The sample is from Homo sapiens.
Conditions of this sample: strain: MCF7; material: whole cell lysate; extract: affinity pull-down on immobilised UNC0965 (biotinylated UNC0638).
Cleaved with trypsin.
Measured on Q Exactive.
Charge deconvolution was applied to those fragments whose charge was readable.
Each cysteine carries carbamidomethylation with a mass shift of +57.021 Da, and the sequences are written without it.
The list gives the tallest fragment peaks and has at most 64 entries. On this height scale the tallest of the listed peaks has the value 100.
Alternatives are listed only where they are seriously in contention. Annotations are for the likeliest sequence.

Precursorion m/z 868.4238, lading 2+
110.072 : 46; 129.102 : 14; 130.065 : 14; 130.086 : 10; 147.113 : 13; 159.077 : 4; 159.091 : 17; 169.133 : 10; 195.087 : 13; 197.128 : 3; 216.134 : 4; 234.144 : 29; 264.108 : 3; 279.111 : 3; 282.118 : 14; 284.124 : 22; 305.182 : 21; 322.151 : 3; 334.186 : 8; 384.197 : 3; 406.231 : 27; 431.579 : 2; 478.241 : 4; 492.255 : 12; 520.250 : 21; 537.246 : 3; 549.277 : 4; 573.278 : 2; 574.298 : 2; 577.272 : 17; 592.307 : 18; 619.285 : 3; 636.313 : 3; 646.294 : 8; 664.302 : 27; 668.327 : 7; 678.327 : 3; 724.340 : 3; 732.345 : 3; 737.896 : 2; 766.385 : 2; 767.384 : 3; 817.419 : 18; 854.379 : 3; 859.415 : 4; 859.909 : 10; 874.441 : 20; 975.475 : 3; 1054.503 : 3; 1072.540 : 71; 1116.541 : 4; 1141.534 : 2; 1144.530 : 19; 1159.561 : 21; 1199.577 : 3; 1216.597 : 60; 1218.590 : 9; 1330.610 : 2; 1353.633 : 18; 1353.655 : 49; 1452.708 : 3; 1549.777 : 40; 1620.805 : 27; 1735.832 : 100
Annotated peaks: 147.113 [y1 +K], 234.144 [y2 +S], 305.182 [y3 +A], 406.231 [y4 +T], 592.307 [y5 +W], 817.419 [y8 +PGA], 874.441 [y9 +G], 975.475 [y10 +T], 1072.540 [y11 +P], 1159.561 [y12 +S], 1216.597 [y13 +G], 1353.655 [y14 +H], 1452.708 [y15 +V], 1549.777 [y16 +P], 1620.805 [y17 +A], 284.124 [b3 +DAP], 520.250 [b5 +VH], 577.272 [b6 +G], 664.302 [b7 +S], 537.246 [b12 2+], 1144.530 [b13 +A], 1330.610 [b14 +W], 129.102 [y1-H2O], 130.086 [y1-NH3], 216.134 [y2-H2O], 574.298 [y5-H2O], 1199.577 [y13-NH3], 668.327 [y14-H2O 2+], 766.385 [y16-H2O 2+], 646.294 [b7-H2O], 159.077 [a2], 492.255 [a5], 549.277 [a6], 636.313 [a7], 1116.541 [a13], 859.415 [parent-H2O 2+], 859.909 [parent-NH3 2+], 1735.832 [parent], 169.133 [internal PV-CO], 195.087 [internal HG], 197.128 [internal PV], 264.108 [internal HGS-H2O], 282.118 [internal HGS], 334.186 [internal PVH], 478.241 [internal PVHGS], 110.072 [imm. H], 159.091 [imm. W]
Peptide call: DAPVHGSPTGPGAWTASK
Conf.: confident, 99%
Mods: none
Elemental formula: C76H114N22O25
Monoisotopic mass: 1734.8325 Da
Matched intensity: 91%
Bonds covered: 16 of 17
Species: Homo sapiens
Precursor neutral mass: 1734.833 Da
Residues whose order the peaks leave open: P11-G12